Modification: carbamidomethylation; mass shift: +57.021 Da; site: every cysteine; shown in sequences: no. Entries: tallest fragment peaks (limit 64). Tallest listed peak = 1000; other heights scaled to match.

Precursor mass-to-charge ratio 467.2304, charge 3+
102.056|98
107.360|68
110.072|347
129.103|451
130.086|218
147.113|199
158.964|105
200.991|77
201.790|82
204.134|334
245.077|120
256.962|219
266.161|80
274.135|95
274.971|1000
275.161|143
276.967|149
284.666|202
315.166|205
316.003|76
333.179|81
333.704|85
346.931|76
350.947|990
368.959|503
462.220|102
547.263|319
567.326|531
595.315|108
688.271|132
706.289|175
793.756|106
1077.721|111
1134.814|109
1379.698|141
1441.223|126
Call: HKDTIVEDEEGK
Conf.: secure
Alternative assignments: -
Monoisotopic mass: 1398.6627 Da
Error: +4.8 ppm
Share of listed intensity explained: 37%
Bonds covered: 7 of 11
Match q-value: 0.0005
Protein match: 5'-Nucleotidase C-terminal domain-containing protein (HMPREF9195_01411, A0AA87NRB0)
Order taken from the database: H1-K2, D3-I5, E7-D8
Annotated peaks: 102.056 imm E, 110.072 imm H, 129.103 y1-H2O, 130.086 y1-NH3, 147.113 y1, 204.134 y2, 266.161 b2, 315.166 y3-H2O, 333.179 y3, 462.220 y4, 567.326 a5, 595.315 b5, 706.289 y6

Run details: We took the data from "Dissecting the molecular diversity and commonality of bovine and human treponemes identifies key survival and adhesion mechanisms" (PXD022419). Recorded for this sample: material: cell pellet. Digestion enzyme: trypsin. Analysis was carried out on Q Exactive.